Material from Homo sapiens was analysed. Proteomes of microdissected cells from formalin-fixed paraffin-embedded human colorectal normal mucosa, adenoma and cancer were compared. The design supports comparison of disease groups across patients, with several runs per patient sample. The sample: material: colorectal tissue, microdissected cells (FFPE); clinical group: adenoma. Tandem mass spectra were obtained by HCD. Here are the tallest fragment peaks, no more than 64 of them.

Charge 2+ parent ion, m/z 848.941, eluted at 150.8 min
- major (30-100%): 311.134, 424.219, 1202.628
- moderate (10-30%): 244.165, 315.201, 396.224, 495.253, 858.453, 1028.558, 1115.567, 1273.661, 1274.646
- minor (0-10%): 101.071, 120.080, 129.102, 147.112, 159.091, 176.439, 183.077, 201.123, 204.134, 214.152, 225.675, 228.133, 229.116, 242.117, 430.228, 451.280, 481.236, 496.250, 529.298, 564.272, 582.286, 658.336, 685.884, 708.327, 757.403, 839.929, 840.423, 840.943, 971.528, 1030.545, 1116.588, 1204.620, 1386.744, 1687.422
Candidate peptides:
1. [Gln->pyro-Glu]-QAQIASSGLTVEVDAPK, 99%
Formula: C73H121N19O27
Species: Homo sapiens
Neutral mass: 1695.867 Da
What each peak is:
101.071	Q immonium
129.102	y1-H2O
147.112	y1
183.077	b2
201.123	internal TV
229.116	internal VE
244.165	y2
311.134	b3
315.201	y3
396.224	a4
424.219	b4
430.228	y4
495.253	b5
529.298	y5
564.272	b6-H2O
582.286	b6
658.336	y6
708.327	b8-H2O
757.403	y7
839.929	prec-H2O++
840.423	prec-NH3++
858.453	y8
971.528	y9
1028.558	y10
1202.628	y12
1273.661	y13
1386.744	y14